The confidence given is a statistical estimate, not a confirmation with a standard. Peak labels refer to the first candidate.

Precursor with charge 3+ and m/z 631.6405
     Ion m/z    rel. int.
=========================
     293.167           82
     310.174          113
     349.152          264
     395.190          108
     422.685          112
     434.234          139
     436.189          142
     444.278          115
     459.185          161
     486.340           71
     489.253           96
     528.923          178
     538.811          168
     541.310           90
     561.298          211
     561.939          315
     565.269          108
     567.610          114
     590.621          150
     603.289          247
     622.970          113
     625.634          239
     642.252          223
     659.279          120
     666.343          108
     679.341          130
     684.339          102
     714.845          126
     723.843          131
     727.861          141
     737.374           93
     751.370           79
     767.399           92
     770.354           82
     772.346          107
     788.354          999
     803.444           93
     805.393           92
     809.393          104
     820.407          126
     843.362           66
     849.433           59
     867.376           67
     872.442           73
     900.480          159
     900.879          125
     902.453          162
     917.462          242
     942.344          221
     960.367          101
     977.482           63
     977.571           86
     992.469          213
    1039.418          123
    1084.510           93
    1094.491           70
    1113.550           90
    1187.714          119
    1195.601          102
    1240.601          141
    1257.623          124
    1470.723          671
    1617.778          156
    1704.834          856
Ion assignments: y2 310.17 | internal-SFN 349.15 | y9++ 565.27 | parent-H2O+++ 625.63 | internal-PDHEY 642.25 | b13++ 727.86 | y6-H2O 770.35 | y6 788.35 | y13++ 809.39 | b9 992.47 | y10-NH3 1240.60 | y10 1257.62 | y12 1470.72 | y13 1617.78 | y14 1704.83
First choice: STSFNVQDLLPDHEYK
Match probability: 99%
Also possible: none
PTMs: none
Monoisotopic mass: 1891.8952 Da
Precursor mass error: +2.4 ppm
Bond coverage: 9 of 15
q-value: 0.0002
From protein: Myosin light chain kinase, smooth muscle (MYLK, Q15746)
Species: Homo sapiens
Neutral mass: 1891.900 Da
Stretches of unproven order: S1-T2, N5-V6, D8-L9, P11-H13, Y15-K16

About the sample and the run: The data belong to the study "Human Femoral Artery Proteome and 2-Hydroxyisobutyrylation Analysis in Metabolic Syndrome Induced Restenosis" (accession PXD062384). The sample was taken from Homo sapiens. The digestion used trypsin. What were the spectra measured on? timsTOF Pro. Processing: isotope clusters collapsed and converted to charge 1; other peaks left as measured.